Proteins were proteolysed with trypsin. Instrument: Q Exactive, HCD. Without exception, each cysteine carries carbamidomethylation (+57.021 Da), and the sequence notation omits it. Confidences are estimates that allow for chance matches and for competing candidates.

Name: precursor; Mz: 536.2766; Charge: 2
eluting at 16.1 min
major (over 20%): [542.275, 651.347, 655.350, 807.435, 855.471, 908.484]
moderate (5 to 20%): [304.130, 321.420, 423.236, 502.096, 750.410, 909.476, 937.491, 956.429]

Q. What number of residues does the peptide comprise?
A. It has 9 residues.

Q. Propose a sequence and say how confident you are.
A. YTGVDLFTR (firm)

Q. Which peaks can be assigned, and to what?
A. {"423.24": "y3", "651.35": "y5", "750.41": "y6", "807.44": "y7", "908.48": "y8", "304.13": "b3-H2O"}

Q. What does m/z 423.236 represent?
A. Peak at m/z 423.236, assigned y3: the last 3 residues (FTR), charge 1+.

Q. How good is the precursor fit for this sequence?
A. That is an error of -0.9 ppm, since the calculated m/z is 536.2771.

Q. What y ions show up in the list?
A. y3, y5, y6, y7 and y8.